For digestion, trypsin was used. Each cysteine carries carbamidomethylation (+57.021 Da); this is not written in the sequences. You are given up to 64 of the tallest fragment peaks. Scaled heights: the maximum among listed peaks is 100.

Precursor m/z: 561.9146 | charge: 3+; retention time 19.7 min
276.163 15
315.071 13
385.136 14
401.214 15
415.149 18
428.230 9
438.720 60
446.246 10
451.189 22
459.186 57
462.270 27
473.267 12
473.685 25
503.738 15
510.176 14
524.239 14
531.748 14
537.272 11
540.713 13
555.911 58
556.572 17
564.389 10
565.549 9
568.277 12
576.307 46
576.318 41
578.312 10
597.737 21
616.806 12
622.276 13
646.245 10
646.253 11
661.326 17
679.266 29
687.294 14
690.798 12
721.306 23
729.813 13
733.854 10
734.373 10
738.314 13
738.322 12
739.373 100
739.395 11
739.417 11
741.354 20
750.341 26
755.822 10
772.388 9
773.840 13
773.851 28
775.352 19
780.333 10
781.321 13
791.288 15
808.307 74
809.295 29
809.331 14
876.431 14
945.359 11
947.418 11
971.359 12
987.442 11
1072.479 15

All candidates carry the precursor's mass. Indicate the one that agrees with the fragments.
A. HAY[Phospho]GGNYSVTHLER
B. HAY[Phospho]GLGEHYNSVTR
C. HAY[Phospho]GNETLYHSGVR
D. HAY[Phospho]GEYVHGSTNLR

It is B, HAY[Phospho]GLGEHYNSVTR. b and y ions matched to peaks: 4 for A, 13 for B, 3 for C and 3 for D.

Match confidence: 99%
Interpreted peaks: [(276.163, "y2"), (438.720, "y7^2+"), (462.270, "y4"), (531.748, "y9^2+"), (555.911, "p-H2O^3+"), (576.307, "y5"), (616.806, "y11^2+"), (646.245, "b11-H2O^2+"), (679.266, "b6"), (729.813, "y12-NH3^2+"), (738.322, "y12^2+"), (739.373, "y6"), (773.840, "y13^2+"), (808.307, "b7"), (876.431, "y7"), (945.359, "b8")]